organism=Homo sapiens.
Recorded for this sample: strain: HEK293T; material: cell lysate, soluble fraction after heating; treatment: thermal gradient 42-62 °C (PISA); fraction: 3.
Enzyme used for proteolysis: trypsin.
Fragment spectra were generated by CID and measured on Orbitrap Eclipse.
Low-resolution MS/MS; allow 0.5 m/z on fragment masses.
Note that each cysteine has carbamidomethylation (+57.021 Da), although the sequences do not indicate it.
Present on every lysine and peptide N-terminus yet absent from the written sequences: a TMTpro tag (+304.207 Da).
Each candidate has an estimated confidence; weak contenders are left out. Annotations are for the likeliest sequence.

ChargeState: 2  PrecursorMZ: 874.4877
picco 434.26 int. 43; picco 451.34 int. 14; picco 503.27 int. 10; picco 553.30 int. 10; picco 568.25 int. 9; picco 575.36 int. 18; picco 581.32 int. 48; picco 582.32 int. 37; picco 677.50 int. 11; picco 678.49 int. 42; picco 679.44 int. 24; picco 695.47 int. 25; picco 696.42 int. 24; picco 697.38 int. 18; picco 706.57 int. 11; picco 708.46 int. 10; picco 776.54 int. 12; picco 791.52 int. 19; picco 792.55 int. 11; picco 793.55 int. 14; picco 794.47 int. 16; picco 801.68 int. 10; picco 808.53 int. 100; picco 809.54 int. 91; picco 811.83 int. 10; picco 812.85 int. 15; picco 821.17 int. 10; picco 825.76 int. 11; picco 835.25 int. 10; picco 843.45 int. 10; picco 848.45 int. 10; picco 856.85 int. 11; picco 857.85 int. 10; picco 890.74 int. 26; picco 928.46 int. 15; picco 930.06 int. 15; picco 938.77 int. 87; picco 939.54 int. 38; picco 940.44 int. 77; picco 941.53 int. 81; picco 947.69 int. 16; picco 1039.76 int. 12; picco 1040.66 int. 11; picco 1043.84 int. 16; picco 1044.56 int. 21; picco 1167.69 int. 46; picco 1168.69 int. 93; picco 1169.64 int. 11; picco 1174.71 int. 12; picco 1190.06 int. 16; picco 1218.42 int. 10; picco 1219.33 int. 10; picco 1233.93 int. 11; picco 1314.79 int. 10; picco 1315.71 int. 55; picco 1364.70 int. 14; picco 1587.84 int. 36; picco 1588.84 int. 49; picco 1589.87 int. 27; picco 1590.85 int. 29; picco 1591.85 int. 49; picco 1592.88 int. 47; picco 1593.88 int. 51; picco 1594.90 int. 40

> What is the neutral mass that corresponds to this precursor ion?
That works out to 1746.961 Da: (m/z − 1.00728) × 2.

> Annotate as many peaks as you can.
808.53 is y7, 1167.69 is y10, 1314.79 is y11, 434.26 is b1, 678.49 is b3, 940.44 is b5, 791.52 is y7-NH3, 553.30 is a2, 581.32 is b2 or y5, 679.44 is b3 isotope, 792.55 is y7-NH3 isotope

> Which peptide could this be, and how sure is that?
EFPFDVQPVPLR
Match probability: 0.99

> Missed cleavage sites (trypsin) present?
No, none.